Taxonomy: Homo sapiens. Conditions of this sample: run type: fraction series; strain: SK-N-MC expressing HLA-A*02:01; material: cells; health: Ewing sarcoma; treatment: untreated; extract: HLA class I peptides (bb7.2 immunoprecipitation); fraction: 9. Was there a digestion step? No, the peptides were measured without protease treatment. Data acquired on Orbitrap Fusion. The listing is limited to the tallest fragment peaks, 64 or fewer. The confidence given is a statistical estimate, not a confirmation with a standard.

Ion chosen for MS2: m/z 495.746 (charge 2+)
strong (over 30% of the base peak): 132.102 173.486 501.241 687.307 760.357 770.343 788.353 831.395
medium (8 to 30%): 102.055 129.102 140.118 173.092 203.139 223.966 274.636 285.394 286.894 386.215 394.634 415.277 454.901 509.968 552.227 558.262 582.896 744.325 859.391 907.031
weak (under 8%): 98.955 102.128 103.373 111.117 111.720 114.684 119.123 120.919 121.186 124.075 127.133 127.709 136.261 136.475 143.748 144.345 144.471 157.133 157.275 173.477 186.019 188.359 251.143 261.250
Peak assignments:
m/z 102.055: imm E
m/z 132.102: y1
m/z 173.092: TA internal
m/z 203.139: y2
m/z 386.215: b3
m/z 501.241: b4
m/z 558.262: b5
m/z 687.307: b6
m/z 760.357: a7
m/z 770.343: b7-H2O
m/z 788.353: b7
m/z 831.395: a8
m/z 859.391: b8
Putative peptide: RTQDGETAL [99%]
PTMs: none
Chemical formula: C39H67N13O17
Theoretical neutral mass: 989.4778 Da
From protein: Rabankyrin-5 (ANKFY1, Q9P2R3)
Neutral mass: 989.477 Da
Residues the ladder does not order: R1-Q3